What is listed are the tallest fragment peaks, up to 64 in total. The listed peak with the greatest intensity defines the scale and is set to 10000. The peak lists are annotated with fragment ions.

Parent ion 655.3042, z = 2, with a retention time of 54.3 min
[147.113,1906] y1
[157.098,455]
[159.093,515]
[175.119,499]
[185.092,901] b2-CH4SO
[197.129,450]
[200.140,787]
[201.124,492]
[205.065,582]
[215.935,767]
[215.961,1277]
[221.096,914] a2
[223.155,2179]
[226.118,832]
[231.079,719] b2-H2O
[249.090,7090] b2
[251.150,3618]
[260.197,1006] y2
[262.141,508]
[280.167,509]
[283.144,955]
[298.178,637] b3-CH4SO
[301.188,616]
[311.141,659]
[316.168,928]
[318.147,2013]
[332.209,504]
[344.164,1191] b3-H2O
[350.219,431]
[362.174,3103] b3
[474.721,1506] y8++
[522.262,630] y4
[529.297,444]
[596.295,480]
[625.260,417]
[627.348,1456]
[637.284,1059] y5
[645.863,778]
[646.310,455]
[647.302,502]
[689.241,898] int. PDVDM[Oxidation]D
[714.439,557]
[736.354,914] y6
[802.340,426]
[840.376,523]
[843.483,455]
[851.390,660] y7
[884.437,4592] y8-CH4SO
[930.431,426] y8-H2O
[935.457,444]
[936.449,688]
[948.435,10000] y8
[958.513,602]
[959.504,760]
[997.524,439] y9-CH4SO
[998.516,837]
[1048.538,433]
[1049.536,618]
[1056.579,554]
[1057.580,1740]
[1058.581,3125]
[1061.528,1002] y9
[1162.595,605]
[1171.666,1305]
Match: M[Oxidation]TLPDVDM[Oxidation]DLK - 99%
PTMs: oxidation on M1 and oxidation on M8; Chemical formula: C54H92N12O21S2; Calculated monoisotopic mass: 1308.5941 Da; Mass error: -0.2 ppm; Intensity explained: 51%; Bonds covered: 8 of 10; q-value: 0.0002; From protein: AHNAK nucleoprotein (AHNAK, A0A3Q1NE82); Residues: 1069-1079; Protein's organism: Bos taurus; Stretches of unproven order: M1-T2, M8-D9

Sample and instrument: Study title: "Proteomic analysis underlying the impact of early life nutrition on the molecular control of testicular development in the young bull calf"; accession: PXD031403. Taxon: Bos taurus. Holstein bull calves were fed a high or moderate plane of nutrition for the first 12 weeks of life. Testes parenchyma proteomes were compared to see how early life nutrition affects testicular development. Experimental condition: material: testes parenchyma. For digestion, trypsin was used. Note that the data were acquired on Q Exactive with HCD fragmentation.